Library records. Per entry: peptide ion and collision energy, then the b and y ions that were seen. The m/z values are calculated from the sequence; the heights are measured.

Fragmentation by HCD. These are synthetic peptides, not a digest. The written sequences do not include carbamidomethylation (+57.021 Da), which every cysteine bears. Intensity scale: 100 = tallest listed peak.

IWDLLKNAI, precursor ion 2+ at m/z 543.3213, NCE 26
```
132.102|12 = y1
203.139|6 = y2
300.171|46 = b2
317.182|3 = y3
415.198|27 = b3
442.255|1 = b7^2
445.277|21 = y4
477.774|7 = b8^2
486.779|10 = y8^2
528.282|9 = b4
558.361|19 = y5
641.366|6 = b5
671.445|20 = y6
769.461|14 = b6
786.472|100 = y7
883.504|7 = b7
954.541|20 = b8
972.551|30 = y8
```

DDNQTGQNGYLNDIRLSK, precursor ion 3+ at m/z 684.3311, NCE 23
```
231.061|9 = b2
345.104|6 = b3
423.246|2 = y7^2
473.163|12 = b4
479.788|4 = y8^2
574.210|9 = b5
589.830|6 = y10^2
646.852|14 = y11^2
710.881|8 = y12^2
739.392|76 = y13^2
789.915|100 = y14^2
853.945|24 = y15^2
910.966|13 = y16^2
958.568|1 = y8
```

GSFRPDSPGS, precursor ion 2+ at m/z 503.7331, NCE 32
```
106.050|22 = y1
145.061|10 = b2
260.124|46 = y3
347.156|2 = y4
374.175|7 = b7^2
422.701|5 = b8^2
448.230|11 = b4
451.212|4 = b9^2
545.283|1 = b5
559.236|2 = y6
660.310|61 = b6
715.337|5 = y7
747.342|100 = b7
844.395|2 = b8
862.405|7 = y8
901.416|20 = b9
```

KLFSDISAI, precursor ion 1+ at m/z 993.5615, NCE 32
```
132.102|1 = y1
203.139|2 = y2
242.186|12 = b2
290.171|3 = y3
389.255|27 = b3
476.287|22 = b4
591.314|100 = b5
605.314|2 = y6
704.398|81 = b6
752.383|5 = y7
791.430|37 = b7
862.467|52 = b8
865.467|2 = y8
```

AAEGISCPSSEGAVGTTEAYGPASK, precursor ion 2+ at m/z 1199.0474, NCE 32
```
143.081|11 = b2
147.113|2 = y1
234.145|10 = y2
272.124|7 = b3
305.182|2 = y3
329.146|33 = b4
402.235|29 = y4
442.230|20 = b5
459.256|66 = y5
622.320|36 = y6
689.292|12 = b7
693.357|32 = y7
786.345|4 = b8
822.399|13 = y8
854.905|24 = y18^2
923.447|20 = y9
934.920|9 = y19^2
1024.495|9 = y10
1063.489|7 = y22^2
1081.516|87 = y11
1180.584|38 = y12
1217.510|5 = b13
1251.622|12 = y13
1308.643|49 = y14
1316.579|4 = b14
1437.686|16 = y15
1524.718|17 = y16
1611.750|12 = y17
1708.802|100 = y18
1868.833|11 = y19
1955.865|20 = y20
```

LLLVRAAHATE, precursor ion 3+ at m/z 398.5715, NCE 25
```
148.060|7 = y1
227.175|17 = b2
249.108|11 = y2
320.145|2 = y3
427.728|10 = y8^2
437.785|4 = b8^2
457.204|3 = y4
473.303|4 = b9^2
484.270|100 = y9^2
540.812|58 = y10^2
```

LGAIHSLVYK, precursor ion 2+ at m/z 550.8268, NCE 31
```
147.113|41 = y1
171.113|33 = b2
242.150|65 = b3
290.166|1 = b6^2
310.176|56 = y2
346.708|1 = b7^2
355.234|5 = b4
373.713|41 = y6^2
396.242|1 = b8^2
409.245|13 = y3
430.255|31 = y7^2
465.774|34 = y8^2
492.293|16 = b5
494.285|100 = y9^2
522.329|12 = y4
579.325|15 = b6
609.361|50 = y5
692.409|20 = b7
746.420|98 = y6
791.477|40 = b8
859.504|18 = y7
930.541|11 = y8
954.541|13 = b9
987.562|22 = y9
```

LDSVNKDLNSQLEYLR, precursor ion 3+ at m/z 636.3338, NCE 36
```
175.119|41 = y1
229.118|53 = b2
288.203|15 = y2
316.150|14 = b3
329.182|2 = b6^2
451.266|58 = y3
543.775|3 = b10^2
580.309|89 = y4
657.357|12 = b6
664.346|2 = b12^2
689.870|9 = y11^2
693.393|100 = y5
746.891|8 = y12^2
772.384|20 = b7
821.452|27 = y6
839.942|7 = y14^2
885.468|10 = b8
897.455|4 = y15^2
908.484|53 = y7
999.511|2 = b9
1022.527|34 = y8
1135.611|30 = y9
1250.638|44 = y10
1378.733|6 = y11
1492.775|2 = y12
```

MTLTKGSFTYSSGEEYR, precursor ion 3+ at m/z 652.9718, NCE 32
```
175.119|30 = y1
233.095|27 = b2
338.182|32 = y2
346.180|5 = b3
447.227|7 = b4
467.225|18 = y3
575.322|4 = b5
596.267|14 = y4
609.297|3 = b11^2
719.376|13 = b7
740.321|72 = y6
755.844|8 = y13^2
806.368|10 = y14^2
827.353|100 = y7
862.910|6 = y15^2
866.444|9 = b8
913.434|8 = y16^2
967.492|15 = b9
990.416|28 = y8
1091.464|9 = y9
1130.555|4 = b10
1238.532|5 = y10
1382.586|10 = y12
```

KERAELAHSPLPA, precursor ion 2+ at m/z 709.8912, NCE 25
```
187.108|44 = y2
397.245|10 = y4
468.257|4 = b8^2
484.277|4 = y5
511.773|18 = b9^2
560.299|14 = b10^2
614.326|2 = b5
616.841|100 = b11^2
621.336|4 = y6
665.367|8 = b12^2
692.373|2 = y7
798.447|4 = b7
935.506|14 = b8
1022.538|16 = b9
1232.675|14 = b11
```

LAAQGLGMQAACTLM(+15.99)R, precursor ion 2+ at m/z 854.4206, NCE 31
```
175.119|23 = y1
185.128|71 = b2
256.166|27 = b3
322.154|15 = y2
384.224|15 = b4
435.238|10 = y3
441.246|31 = b5
483.728|1 = y8^2
536.286|20 = y4
549.249|1 = y9^2
554.330|9 = b6
577.759|1 = y10^2
634.301|1 = y11^2
662.812|3 = y12^2
696.317|32 = y5
726.841|5 = y13^2
742.392|5 = b8
762.360|2 = y14^2
767.354|48 = y6
838.391|57 = y7
870.450|3 = b9
941.487|2 = b10
966.450|52 = y8
1097.490|26 = y9
1154.511|100 = y10
1267.596|18 = y11
1324.617|49 = y12
1452.676|4 = y13
1523.713|2 = y14
```

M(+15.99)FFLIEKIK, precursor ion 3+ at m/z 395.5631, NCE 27
```
147.113|17 = y1
194.650|5 = y3^2
259.171|3 = y4^2
260.197|24 = y2
295.111|16 = b2
315.713|13 = y5^2
372.255|19 = y6^2
388.292|32 = y3
442.180|37 = b3
445.789|16 = y7^2
517.334|100 = y4
519.323|5 = y8^2
555.264|7 = b4
630.419|44 = y5
743.503|18 = y6
890.571|3 = y7
```

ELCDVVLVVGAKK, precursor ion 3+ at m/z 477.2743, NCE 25
```
147.113|2 = y1
243.134|3 = b2
251.671|6 = y5^2
275.208|2 = y2
301.205|5 = y6^2
346.245|1 = y3
357.747|7 = y7^2
403.266|21 = y4
407.281|14 = y8^2
456.816|10 = y9^2
502.335|27 = y5
514.329|58 = y10^2
594.344|100 = y11^2
601.403|20 = y6
617.260|5 = b5
650.886|3 = y12^2
714.487|18 = y7
716.328|6 = b6
813.556|9 = y8
829.412|3 = b7
912.624|2 = y9
```